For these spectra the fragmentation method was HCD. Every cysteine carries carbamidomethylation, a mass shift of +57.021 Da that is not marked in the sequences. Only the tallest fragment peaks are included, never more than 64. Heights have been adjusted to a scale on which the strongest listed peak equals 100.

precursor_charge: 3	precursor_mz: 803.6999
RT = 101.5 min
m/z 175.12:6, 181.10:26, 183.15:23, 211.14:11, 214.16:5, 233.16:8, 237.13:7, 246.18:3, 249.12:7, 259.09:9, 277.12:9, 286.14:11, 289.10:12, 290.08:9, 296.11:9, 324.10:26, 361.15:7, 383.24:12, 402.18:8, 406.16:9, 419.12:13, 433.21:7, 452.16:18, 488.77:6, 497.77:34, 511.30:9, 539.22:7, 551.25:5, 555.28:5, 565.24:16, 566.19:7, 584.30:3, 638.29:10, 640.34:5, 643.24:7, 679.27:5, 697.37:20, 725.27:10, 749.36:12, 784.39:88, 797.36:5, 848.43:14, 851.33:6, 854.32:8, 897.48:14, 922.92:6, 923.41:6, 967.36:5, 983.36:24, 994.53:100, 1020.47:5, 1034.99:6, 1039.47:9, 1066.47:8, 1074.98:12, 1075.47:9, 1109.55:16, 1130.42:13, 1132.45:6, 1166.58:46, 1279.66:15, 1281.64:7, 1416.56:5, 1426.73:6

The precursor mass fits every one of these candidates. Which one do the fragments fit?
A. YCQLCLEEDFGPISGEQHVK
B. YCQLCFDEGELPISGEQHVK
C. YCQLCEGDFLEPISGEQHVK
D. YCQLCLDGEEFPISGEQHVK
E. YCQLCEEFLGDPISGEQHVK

Answer: E
b and y ions matched in the spectrum: 14 for A, 14 for B, 15 for C, 14 for D and 22 for E.

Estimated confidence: 99%
Identified fragments: 994.53 (y_9) | 784.39 (y_7) | 1166.58 (y_11) | 497.77 (y_9^2+) | 324.10 (b_2) | 983.36 (b_7) | 183.15 (PI-CO internal) | 697.37 (y_6) | 452.16 (b_3) | 565.24 (b_4) | 1109.55 (y_10) | 1279.66 (y_12) | 897.48 (y_8) | 419.12 (CEE internal) | 1130.42 (b_8) | 383.24 (y_3) | 289.10 (CQ internal) | 211.14 (PI internal) | 286.14 (LGD internal) | 725.27 (b_5) | 511.30 (y_4) | 296.11 (a_2) | 277.12 (EF internal) | 406.16 (EEF internal) | 259.09 (EE internal) | 854.32 (b_6) | 402.18 (CQL internal) | 237.13 (HV internal) | 249.12 (EF-CO internal) | 433.21 (FLGD internal) | 566.19 (CEEF internal) | 922.92 (y_16^2+) | 1034.99 (y_18-NH3^2+) | 488.77 (y_9-H2O^2+) | 1426.73 (y_13) | 640.34 (y_5) | 555.28 (y_10^2+) | 246.18 (y_2)